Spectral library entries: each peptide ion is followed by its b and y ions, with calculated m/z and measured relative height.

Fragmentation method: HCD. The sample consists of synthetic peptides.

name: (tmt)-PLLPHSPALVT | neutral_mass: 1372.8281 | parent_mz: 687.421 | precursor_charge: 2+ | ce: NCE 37
│ No. │ Peak m/z │ height │ Annotation │
│ 1 │ 110.071 │ 3 │ immonium H │
│ 2 │ 219.134 │ 2 │ y2 │
│ 3 │ 394.255 │ 33 │ b5++ │
│ 4 │ 403.255 │ 3 │ y4 │
│ 5 │ 437.771 │ 67 │ b6++ │
│ 6 │ 440.307 │ 16 │ b2 │
│ 7 │ 486.297 │ 24 │ b7++ │
│ 8 │ 500.308 │ 5 │ y5 │
│ 9 │ 521.816 │ 100 │ b8++ │
│ 10 │ 553.391 │ 63 │ b3 │
│ 11 │ 578.358 │ 21 │ b9++ │
│ 12 │ 627.892 │ 4 │ b10++ │
│ 13 │ 650.444 │ 5 │ b4 │
│ 14 │ 787.503 │ 18 │ b5 │
│ 15 │ 874.535 │ 15 │ b6 │

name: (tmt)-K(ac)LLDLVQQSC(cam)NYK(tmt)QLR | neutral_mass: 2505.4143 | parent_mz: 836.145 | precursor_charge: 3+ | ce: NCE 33
│ No. │ Peak m/z │ height │ Annotation │
│ 1 │ 175.119 │ 50 │ y1 │
│ 2 │ 288.203 │ 7 │ y2 │
│ 3 │ 313.726 │ 2 │ b3++ │
│ 4 │ 371.239 │ 14 │ b4++ │
│ 5 │ 387.263 │ 4 │ y4++ │
│ 6 │ 400.276 │ 69 │ b1 │
│ 7 │ 416.262 │ 13 │ y3 │
│ 8 │ 427.781 │ 10 │ b5++ │
│ 9 │ 468.795 │ 6 │ y5++ │
│ 10 │ 477.315 │ 7 │ b6++ │
│ 11 │ 513.360 │ 34 │ b2 │
│ 12 │ 525.817 │ 9 │ y6++ │
│ 13 │ 541.345 │ 2 │ b7++ │
│ 14 │ 605.374 │ 4 │ b8++ │
│ 15 │ 605.832 │ 7 │ y7++ │
│ 16 │ 626.444 │ 22 │ b3 │
│ 17 │ 648.890 │ 4 │ b9++ │
│ 18 │ 649.348 │ 13 │ y8++ │
│ 19 │ 713.377 │ 12 │ y9++ │
│ 20 │ 741.471 │ 100 │ b4 │
│ 21 │ 773.519 │ 7 │ y4 │
│ 22 │ 777.406 │ 31 │ y10++ │
│ 23 │ 826.941 │ 15 │ y11++ │
│ 24 │ 854.555 │ 61 │ b5 │
│ 25 │ 867.458 │ 3 │ b12++ │
│ 26 │ 883.483 │ 64 │ y12++ │
│ 27 │ 936.583 │ 4 │ y5 │
│ 28 │ 940.996 │ 16 │ y13++ │
│ 29 │ 953.623 │ 36 │ b6 │
│ 30 │ 997.538 │ 22 │ y14++ │
│ 31 │ 1046.087 │ 7 │ b13++ │
│ 32 │ 1050.626 │ 5 │ y6 │
│ 33 │ 1054.080 │ 33 │ y15++ │
│ 34 │ 1081.682 │ 11 │ b7 │
│ 35 │ 1110.117 │ 8 │ b14++ │
│ 36 │ 1166.659 │ 20 │ b15++ │
│ 37 │ 1209.740 │ 5 │ b8 │
│ 38 │ 1210.656 │ 6 │ y7 │
│ 39 │ 1297.688 │ 13 │ y8 │
│ 40 │ 1425.747 │ 7 │ y9 │
│ 41 │ 1553.806 │ 5 │ y10 │

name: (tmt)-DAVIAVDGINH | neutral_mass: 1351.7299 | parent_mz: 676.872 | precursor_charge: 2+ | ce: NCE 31
│ No. │ Peak m/z │ height │ Annotation │
│ 1 │ 156.077 │ 100 │ y1 │
│ 2 │ 270.120 │ 70 │ y2 │
│ 3 │ 345.197 │ 11 │ b1 │
│ 4 │ 383.204 │ 3 │ y3 │
│ 5 │ 416.234 │ 10 │ b2 │
│ 6 │ 440.225 │ 24 │ y4 │
│ 7 │ 515.303 │ 24 │ b3 │
│ 8 │ 555.252 │ 7 │ y5 │
│ 9 │ 628.387 │ 25 │ b4 │
│ 10 │ 699.424 │ 26 │ b5 │
│ 11 │ 725.358 │ 2 │ y7 │
│ 12 │ 798.492 │ 12 │ b6 │
│ 13 │ 913.519 │ 14 │ b7 │
│ 14 │ 970.541 │ 13 │ b8 │
│ 15 │ 1083.625 │ 6 │ b9 │
│ 16 │ 1197.668 │ 4 │ b10 │

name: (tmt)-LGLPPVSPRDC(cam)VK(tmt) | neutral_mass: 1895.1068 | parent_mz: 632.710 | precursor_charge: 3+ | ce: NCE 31
│ No. │ Peak m/z │ height │ Annotation │
│ 1 │ 343.254 │ 23 │ b1 │
│ 2 │ 376.276 │ 18 │ y1 │
│ 3 │ 400.276 │ 14 │ b2 │
│ 4 │ 475.344 │ 3 │ y2 │
│ 5 │ 502.281 │ 9 │ y6++ │
│ 6 │ 513.360 │ 66 │ b3 │
│ 7 │ 545.797 │ 3 │ y7++ │
│ 8 │ 573.863 │ 4 │ b9++ │
│ 9 │ 631.377 │ 19 │ b10++ │
│ 10 │ 635.375 │ 16 │ y3 │
│ 11 │ 643.858 │ 8 │ y9++ │
│ 12 │ 692.384 │ 100 │ y10++ │
│ 13 │ 748.926 │ 8 │ y11++ │
│ 14 │ 750.402 │ 10 │ y4 │
│ 15 │ 760.926 │ 3 │ b12++ │
│ 16 │ 777.437 │ 45 │ y12++ │
│ 17 │ 806.534 │ 9 │ b6 │
│ 18 │ 893.566 │ 11 │ b7 │
│ 19 │ 1286.709 │ 2 │ y9 │
│ 20 │ 1383.762 │ 5 │ y10 │

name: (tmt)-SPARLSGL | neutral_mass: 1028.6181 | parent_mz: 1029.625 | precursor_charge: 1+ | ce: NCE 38
│ No. │ Peak m/z │ height │ Annotation │
│ 1 │ 317.202 │ 100 │ b1 │
│ 2 │ 485.292 │ 19 │ b3 │
│ 3 │ 545.341 │ 8 │ y5 │
│ 4 │ 641.393 │ 40 │ b4 │
│ 5 │ 713.430 │ 32 │ y7 │
│ 6 │ 754.477 │ 8 │ b5 │
│ 7 │ 841.509 │ 6 │ b6 │
│ 8 │ 898.531 │ 21 │ b7 │

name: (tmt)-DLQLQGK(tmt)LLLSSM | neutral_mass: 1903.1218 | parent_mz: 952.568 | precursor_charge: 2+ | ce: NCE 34
│ No. │ Peak m/z │ height │ Annotation │
│ 1 │ 150.058 │ 2 │ y1 │
│ 2 │ 237.090 │ 4 │ y2 │
│ 3 │ 324.122 │ 2 │ y3 │
│ 4 │ 345.197 │ 52 │ b1 │
│ 5 │ 458.281 │ 21 │ b2 │
│ 6 │ 586.340 │ 38 │ b3 │
│ 7 │ 621.385 │ 52 │ b7++ │
│ 8 │ 677.927 │ 77 │ b8++ │
│ 9 │ 699.424 │ 20 │ b4 │
│ 10 │ 734.469 │ 100 │ b9++ │
│ 11 │ 791.011 │ 63 │ b10++ │
│ 12 │ 827.482 │ 18 │ b5 │
│ 13 │ 834.527 │ 29 │ b11++ │
│ 14 │ 878.043 │ 10 │ b12++ │
│ 15 │ 884.504 │ 4 │ b6 │
│ 16 │ 1020.632 │ 3 │ y7 │
│ 17 │ 1077.654 │ 12 │ y8 │
│ 18 │ 1205.713 │ 7 │ y9 │
│ 19 │ 1241.762 │ 2 │ b7 │
│ 20 │ 1318.797 │ 5 │ y10 │
│ 21 │ 1354.846 │ 2 │ b8 │
│ 22 │ 1446.855 │ 4 │ y11 │
│ 23 │ 1467.930 │ 1 │ b9 │

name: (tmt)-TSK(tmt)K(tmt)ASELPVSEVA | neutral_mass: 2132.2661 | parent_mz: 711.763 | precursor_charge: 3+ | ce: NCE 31
│ No. │ Peak m/z │ height │ Annotation │
│ 1 │ 189.123 │ 44 │ y2 │
│ 2 │ 601.319 │ 12 │ y6 │
│ 3 │ 645.921 │ 4 │ b6++ │
│ 4 │ 710.442 │ 40 │ b7++ │
│ 5 │ 766.984 │ 84 │ b8++ │
│ 6 │ 815.511 │ 8 │ b9++ │
│ 7 │ 865.045 │ 52 │ b10++ │
│ 8 │ 908.561 │ 28 │ b11++ │
│ 9 │ 973.082 │ 100 │ b12++ │

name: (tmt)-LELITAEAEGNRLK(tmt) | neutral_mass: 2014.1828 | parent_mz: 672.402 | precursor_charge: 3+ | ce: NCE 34
│ No. │ Peak m/z │ height │ Annotation │
│ 1 │ 343.254 │ 42 │ b1 │
│ 2 │ 376.276 │ 56 │ y1 │
│ 3 │ 380.256 │ 5 │ y4++ │
│ 4 │ 408.766 │ 100 │ y5++ │
│ 5 │ 472.297 │ 50 │ b2 │
│ 6 │ 489.360 │ 33 │ y2 │
│ 7 │ 508.806 │ 89 │ y7++ │
│ 8 │ 573.327 │ 8 │ y8++ │
│ 9 │ 585.381 │ 51 │ b3 │
│ 10 │ 608.846 │ 6 │ y9++ │
│ 11 │ 659.370 │ 31 │ y10++ │
│ 12 │ 698.465 │ 47 │ b4 │
│ 13 │ 715.912 │ 22 │ y11++ │
│ 14 │ 763.922 │ 14 │ b12++ │
│ 15 │ 772.454 │ 32 │ y12++ │
│ 16 │ 799.513 │ 40 │ b5 │
│ 17 │ 816.525 │ 5 │ y5 │
│ 18 │ 820.464 │ 6 │ b13++ │
│ 19 │ 836.975 │ 35 │ y13++ │
│ 20 │ 870.550 │ 16 │ b6 │
│ 21 │ 999.592 │ 30 │ b7 │
│ 22 │ 1016.605 │ 9 │ y7 │
│ 23 │ 1070.630 │ 6 │ b8 │
│ 24 │ 1199.672 │ 12 │ b9 │
│ 25 │ 1317.732 │ 7 │ y10 │

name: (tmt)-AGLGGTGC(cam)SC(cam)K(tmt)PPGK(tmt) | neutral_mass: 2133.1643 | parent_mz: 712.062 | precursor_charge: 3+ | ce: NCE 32
│ No. │ Peak m/z │ height │ Annotation │
│ 1 │ 265.679 │ 2 │ y3++ │
│ 2 │ 301.207 │ 14 │ b1 │
│ 3 │ 314.205 │ 14 │ y4++ │
│ 4 │ 358.229 │ 8 │ b2 │
│ 5 │ 376.276 │ 6 │ y1 │
│ 6 │ 433.297 │ 6 │ y2 │
│ 7 │ 471.313 │ 14 │ b3 │
│ 8 │ 492.834 │ 14 │ y5++ │
│ 9 │ 528.334 │ 6 │ b4 │
│ 10 │ 530.350 │ 23 │ y3 │
│ 11 │ 572.849 │ 6 │ y6++ │
│ 12 │ 585.356 │ 4 │ b5 │
│ 13 │ 616.365 │ 7 │ y7++ │
│ 14 │ 627.403 │ 99 │ y4 │
│ 15 │ 686.403 │ 4 │ b6 │
│ 16 │ 696.381 │ 3 │ y8++ │
│ 17 │ 724.891 │ 8 │ y9++ │
│ 18 │ 743.425 │ 3 │ b7 │
│ 19 │ 754.392 │ 100 │ b11++ │
│ 20 │ 775.415 │ 4 │ y10++ │
│ 21 │ 802.918 │ 6 │ b12++ │
│ 22 │ 803.926 │ 8 │ y11++ │
│ 23 │ 832.437 │ 24 │ y12++ │
│ 24 │ 879.955 │ 4 │ b14++ │
│ 25 │ 888.979 │ 9 │ y13++ │
│ 26 │ 903.456 │ 5 │ b8 │
│ 27 │ 917.489 │ 24 │ y14++ │
│ 28 │ 984.661 │ 2 │ y5 │
│ 29 │ 1231.723 │ 1 │ y7 │
│ 30 │ 1507.776 │ 5 │ b11 │